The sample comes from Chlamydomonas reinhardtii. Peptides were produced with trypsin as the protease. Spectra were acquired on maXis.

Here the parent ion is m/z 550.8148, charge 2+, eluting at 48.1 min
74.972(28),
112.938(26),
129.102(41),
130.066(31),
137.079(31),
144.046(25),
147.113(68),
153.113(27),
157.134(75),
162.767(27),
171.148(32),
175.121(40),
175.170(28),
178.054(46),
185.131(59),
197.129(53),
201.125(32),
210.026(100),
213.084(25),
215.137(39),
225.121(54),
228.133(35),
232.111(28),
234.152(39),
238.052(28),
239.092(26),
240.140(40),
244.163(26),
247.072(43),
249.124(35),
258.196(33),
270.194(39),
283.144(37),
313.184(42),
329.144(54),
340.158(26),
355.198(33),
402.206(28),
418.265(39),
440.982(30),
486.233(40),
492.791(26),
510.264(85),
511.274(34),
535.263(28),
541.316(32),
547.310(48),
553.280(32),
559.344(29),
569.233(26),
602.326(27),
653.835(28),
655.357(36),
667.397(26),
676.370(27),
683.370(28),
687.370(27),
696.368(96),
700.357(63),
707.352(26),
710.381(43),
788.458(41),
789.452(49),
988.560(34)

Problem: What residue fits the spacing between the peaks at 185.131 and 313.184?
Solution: Observed difference: 128.053. Matching residue: glutamine (Q). Residue mass: 128.059.

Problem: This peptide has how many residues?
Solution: Residue count: 10.

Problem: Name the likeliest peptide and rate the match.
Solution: LAQLQEALSK (0.98)

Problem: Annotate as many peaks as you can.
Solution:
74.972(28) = ?,
112.938(26) = ?,
129.102(41) = y1-18,
130.066(31) = ?,
137.079(31) = ?,
144.046(25) = ?,
147.113(68) = y1,
153.113(27) = ?,
157.134(75) = a2,
162.767(27) = ?,
171.148(32) = ?,
175.121(40) = ?,
175.170(28) = ?,
178.054(46) = ?,
185.131(59) = b2,
197.129(53) = ?,
201.125(32) = ?,
210.026(100) = ?,
213.084(25) = ?,
215.137(39) = ?,
225.121(54) = ?,
228.133(35) = ?,
232.111(28) = ?,
234.152(39) = ?,
238.052(28) = ?,
239.092(26) = ?,
240.140(40) = ?,
244.163(26) = ?,
247.072(43) = ?,
249.124(35) = ?,
258.196(33) = ?,
270.194(39) = ?,
283.144(37) = ?,
313.184(42) = b3,
329.144(54) = ?,
340.158(26) = ?,
355.198(33) = ?,
402.206(28) = ?,
418.265(39) = y4,
440.982(30) = ?,
486.233(40) = ?,
492.791(26) = ?,
510.264(85) = ?,
511.274(34) = ?,
535.263(28) = ?,
541.316(32) = ?,
547.310(48) = y5,
553.280(32) = ?,
559.344(29) = ?,
569.233(26) = ?,
602.326(27) = ?,
653.835(28) = ?,
655.357(36) = ?,
667.397(26) = ?,
676.370(27) = ?,
683.370(28) = b6,
687.370(27) = ?,
696.368(96) = ?,
700.357(63) = ?,
707.352(26) = ?,
710.381(43) = ?,
788.458(41) = y7,
789.452(49) = ?,
988.560(34) = ?